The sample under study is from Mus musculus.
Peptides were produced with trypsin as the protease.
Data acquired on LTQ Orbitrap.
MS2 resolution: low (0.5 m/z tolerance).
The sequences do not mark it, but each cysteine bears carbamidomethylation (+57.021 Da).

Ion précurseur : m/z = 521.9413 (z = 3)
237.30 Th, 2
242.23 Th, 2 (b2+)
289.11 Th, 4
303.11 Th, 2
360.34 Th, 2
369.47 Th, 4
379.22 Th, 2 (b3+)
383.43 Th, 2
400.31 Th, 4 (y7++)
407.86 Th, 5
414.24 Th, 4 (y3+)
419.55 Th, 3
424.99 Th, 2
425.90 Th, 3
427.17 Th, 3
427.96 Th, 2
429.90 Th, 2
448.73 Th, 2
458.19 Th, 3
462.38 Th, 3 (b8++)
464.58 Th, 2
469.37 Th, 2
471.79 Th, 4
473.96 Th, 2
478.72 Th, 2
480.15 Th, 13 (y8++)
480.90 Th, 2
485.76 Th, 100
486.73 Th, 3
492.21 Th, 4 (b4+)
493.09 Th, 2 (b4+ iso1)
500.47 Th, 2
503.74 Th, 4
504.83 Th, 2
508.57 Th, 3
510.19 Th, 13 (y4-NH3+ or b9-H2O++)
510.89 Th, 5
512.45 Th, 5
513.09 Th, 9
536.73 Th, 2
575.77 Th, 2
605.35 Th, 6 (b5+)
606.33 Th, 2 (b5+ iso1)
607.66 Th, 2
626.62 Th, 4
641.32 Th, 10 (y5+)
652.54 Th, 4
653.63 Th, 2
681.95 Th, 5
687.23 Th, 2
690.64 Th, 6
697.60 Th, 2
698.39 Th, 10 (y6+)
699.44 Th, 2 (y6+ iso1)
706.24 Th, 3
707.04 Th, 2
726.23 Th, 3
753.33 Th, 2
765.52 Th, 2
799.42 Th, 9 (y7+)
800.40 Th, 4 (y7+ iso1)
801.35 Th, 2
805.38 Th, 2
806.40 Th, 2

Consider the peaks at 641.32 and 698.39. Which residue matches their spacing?
The spacing of 57.07 matches glycine (G), whose residue mass is 57.02.

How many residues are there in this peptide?
It contains 13 residues.

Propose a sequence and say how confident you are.
* IQHILCTGNLCTK[Label:13C(6)], high, 99%

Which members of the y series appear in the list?
y3, y5, y6, y7 and y8.